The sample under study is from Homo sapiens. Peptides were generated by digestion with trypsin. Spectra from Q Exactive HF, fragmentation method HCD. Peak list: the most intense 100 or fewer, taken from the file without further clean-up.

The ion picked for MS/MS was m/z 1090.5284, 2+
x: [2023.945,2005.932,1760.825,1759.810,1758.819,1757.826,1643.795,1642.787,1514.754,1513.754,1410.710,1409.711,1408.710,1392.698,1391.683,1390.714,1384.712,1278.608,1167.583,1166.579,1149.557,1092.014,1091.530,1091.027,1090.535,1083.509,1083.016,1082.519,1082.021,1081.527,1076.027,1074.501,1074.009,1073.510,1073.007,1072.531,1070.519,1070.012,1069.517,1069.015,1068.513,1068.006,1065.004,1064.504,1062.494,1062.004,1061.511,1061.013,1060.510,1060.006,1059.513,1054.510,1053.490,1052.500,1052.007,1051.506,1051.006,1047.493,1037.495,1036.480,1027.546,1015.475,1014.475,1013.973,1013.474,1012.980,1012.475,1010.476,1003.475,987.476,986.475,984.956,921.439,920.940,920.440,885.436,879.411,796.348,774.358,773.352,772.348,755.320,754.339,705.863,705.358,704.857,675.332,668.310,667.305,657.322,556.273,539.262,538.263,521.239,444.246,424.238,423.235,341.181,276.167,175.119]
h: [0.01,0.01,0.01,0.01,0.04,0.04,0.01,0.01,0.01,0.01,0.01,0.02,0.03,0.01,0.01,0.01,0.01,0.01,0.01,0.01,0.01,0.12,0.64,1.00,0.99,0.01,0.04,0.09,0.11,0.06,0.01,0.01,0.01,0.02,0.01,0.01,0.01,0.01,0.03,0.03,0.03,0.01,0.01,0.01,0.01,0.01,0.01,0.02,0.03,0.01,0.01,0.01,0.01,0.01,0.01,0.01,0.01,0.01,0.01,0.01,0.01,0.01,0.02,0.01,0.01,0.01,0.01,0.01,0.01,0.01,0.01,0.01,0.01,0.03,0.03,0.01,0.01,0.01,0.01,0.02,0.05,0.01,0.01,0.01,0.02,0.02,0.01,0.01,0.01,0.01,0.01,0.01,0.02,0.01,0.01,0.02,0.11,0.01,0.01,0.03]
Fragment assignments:
m/z 175.119: y1
m/z 276.167: y2
m/z 423.235: y3
m/z 538.263: y4
m/z 667.305: y5
m/z 796.348: y6
m/z 1053.490: y8
m/z 1166.579: y9
m/z 1408.710: y11
m/z 704.857: y11²⁺
m/z 920.440: y15²⁺
m/z 984.956: y16²⁺
m/z 1013.474: y17²⁺
m/z 341.181: b3
m/z 556.273: b5
m/z 657.322: b6
m/z 772.348: b7
m/z 885.436: b8
m/z 1014.475: b9
m/z 1384.712: b12
m/z 1513.754: b13
m/z 1642.787: b14
m/z 1757.826: b15
m/z 879.411: b15²⁺
m/z 2005.932: b17
m/z 1003.475: b17²⁺
m/z 521.239: y4-NH3
m/z 1036.480: y8-NH3
m/z 1149.557: y9-NH3
m/z 1278.608: y10-NH3
m/z 1391.683: y11-NH3
m/z 754.339: b7-H2O
m/z 755.320: b7-NH3
m/z 986.475: a9
m/z 1081.527: precursor-H2O²⁺
m/z 1082.021: precursor-NH3²⁺
m/z 1090.535: precursor²⁺
m/z 424.238: y3 M+1
m/z 539.262: y4 M+1
m/z 668.310: y5 M+1
m/z 705.358: y11²⁺ M+1
m/z 705.863: y11²⁺ M+2
m/z 773.352: b7 M+1
m/z 774.358: b7 M+2
m/z 920.940: y15²⁺ M+1
m/z 921.439: y15²⁺ M+2
m/z 987.476: a9 M+1
m/z 1013.973: y17²⁺ M+1
m/z 1015.475: b9 M+1
m/z 1082.519: precursor-NH3²⁺ M+1
m/z 1083.016: precursor-NH3²⁺ M+2
m/z 1083.509: precursor-NH3²⁺ M+3
m/z 1091.027: precursor²⁺ M+1
m/z 1091.530: precursor²⁺ M+2
m/z 1167.583: y9 M+1
m/z 1392.698: y11-NH3 M+1
m/z 1409.711: y11 M+1
m/z 1410.710: y11 M+2
m/z 1514.754: b13 M+1
m/z 1643.795: b14 M+1
m/z 1758.819: b15 M+1
m/z 1759.810: b15 M+2
m/z 1760.825: b15 M+3
Proposed sequence: (+26.02)-KGESQTDIEITREEDFTR (probable)
PTMs: an acetaldehyde adduct on the N-terminus
Theoretical neutral mass: 2179.0393 Da
Explained intensity: 89%
Bond coverage: 15 of 17
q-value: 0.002
Order taken from the database: S4-Q5, T11-R12